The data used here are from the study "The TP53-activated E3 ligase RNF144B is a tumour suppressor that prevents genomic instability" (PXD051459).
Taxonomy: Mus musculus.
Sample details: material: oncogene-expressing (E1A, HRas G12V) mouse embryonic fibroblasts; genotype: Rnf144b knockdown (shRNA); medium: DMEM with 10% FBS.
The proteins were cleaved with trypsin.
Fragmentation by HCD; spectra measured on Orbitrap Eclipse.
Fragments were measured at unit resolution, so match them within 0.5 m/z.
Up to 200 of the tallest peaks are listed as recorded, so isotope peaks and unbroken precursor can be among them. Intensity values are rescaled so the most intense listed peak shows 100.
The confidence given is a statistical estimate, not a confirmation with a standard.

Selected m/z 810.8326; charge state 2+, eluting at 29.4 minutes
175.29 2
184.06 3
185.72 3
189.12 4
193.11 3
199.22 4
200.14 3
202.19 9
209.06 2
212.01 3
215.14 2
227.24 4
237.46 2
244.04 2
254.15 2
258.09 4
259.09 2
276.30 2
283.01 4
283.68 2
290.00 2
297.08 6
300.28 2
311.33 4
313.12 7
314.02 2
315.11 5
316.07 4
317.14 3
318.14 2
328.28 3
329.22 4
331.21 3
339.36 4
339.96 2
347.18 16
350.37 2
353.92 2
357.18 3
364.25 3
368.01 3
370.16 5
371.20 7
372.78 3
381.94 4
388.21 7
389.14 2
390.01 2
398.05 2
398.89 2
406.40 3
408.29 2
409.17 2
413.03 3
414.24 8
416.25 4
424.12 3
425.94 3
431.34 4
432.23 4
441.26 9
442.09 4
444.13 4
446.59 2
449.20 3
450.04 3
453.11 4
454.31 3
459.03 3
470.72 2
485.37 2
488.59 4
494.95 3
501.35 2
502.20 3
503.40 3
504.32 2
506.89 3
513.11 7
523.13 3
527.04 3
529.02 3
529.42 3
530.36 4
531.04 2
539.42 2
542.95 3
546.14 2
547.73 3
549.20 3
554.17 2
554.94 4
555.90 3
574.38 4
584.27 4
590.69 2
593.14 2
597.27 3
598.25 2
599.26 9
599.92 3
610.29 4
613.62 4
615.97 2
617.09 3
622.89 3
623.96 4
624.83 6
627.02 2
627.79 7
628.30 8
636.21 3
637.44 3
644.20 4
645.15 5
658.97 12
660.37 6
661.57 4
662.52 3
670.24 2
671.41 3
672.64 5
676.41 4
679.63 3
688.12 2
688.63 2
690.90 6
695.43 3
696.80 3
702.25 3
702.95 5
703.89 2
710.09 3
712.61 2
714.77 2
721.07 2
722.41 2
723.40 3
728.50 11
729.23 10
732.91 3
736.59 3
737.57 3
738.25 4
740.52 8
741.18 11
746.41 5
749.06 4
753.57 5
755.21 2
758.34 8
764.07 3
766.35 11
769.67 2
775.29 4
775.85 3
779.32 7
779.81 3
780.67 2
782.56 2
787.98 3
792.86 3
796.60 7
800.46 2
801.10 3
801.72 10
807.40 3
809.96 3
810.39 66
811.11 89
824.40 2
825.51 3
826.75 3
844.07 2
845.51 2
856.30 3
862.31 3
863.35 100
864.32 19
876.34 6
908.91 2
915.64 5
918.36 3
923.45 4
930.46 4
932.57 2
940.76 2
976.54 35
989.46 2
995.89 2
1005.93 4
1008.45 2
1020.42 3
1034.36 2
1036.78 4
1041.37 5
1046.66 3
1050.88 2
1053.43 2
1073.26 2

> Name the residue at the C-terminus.
Arginine, written R.

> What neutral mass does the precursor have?
1619.651 Da, found by subtracting 1.00728 from the m/z and multiplying the difference by 2.

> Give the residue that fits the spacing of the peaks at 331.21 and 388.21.
The residue matching the gap of 57.00 is glycine (G), residue mass 57.02.

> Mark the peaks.
202.19	b2
331.21	b3
347.18	y3
370.16	b4-H2O
371.20	b4-NH3
388.21	b4
389.14	b4 M+1
441.26	b5-H2O
530.36	b6
628.30	b7-NH3
758.34	b8
766.35	y7
801.72	parent-H2O++
863.35	y8
864.32	y8 M+1
976.54	y9

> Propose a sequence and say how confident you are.
NSEGAADLPGC[+57.0215]SDGDR (99%)

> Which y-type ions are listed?
y3, y7, y8 and y9.